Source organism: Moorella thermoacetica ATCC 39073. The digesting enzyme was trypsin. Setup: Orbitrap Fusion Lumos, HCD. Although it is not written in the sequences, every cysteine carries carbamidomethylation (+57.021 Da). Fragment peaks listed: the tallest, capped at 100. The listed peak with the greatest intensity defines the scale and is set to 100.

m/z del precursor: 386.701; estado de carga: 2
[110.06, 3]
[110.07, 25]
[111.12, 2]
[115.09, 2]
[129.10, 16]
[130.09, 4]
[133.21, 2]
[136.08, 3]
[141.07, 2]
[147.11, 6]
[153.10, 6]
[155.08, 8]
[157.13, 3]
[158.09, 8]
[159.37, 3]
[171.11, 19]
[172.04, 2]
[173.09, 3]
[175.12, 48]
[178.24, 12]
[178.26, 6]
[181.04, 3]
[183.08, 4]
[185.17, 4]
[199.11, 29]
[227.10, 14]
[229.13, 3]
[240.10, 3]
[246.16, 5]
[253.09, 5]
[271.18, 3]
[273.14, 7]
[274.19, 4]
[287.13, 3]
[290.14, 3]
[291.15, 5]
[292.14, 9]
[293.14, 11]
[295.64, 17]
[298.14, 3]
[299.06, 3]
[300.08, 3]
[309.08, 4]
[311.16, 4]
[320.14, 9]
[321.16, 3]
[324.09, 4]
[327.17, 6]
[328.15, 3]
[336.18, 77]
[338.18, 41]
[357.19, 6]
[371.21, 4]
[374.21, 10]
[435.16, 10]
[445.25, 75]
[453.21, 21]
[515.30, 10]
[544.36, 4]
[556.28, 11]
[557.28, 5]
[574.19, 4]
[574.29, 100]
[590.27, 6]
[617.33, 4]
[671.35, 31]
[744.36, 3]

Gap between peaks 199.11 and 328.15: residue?
Gap 129.04: glutamate (E), residue mass 129.04.

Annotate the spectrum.
158.09 = y1-17, 171.11 = a2, 175.12 = y1, 199.11 = b2, 227.10 = int. PE, 229.13 = y2-17, 246.16 = y2, 298.14 = int. PEA, 327.17 = y6-18^2, 328.15 = b3, 336.18 = y6^2, 357.19 = y3-17, 374.21 = y3, 445.25 = y4, 556.28 = y5-18, 574.29 = y5, 671.35 = y6

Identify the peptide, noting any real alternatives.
{"TPEAQAR": "very strong"}

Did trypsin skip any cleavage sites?
There are none.

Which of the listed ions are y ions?
y1, y2, y3, y4, y5 and y6.

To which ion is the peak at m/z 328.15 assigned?
You are looking at b3 at m/z 328.15, which corresponds to the first 3 residues (TPE), charge 1+.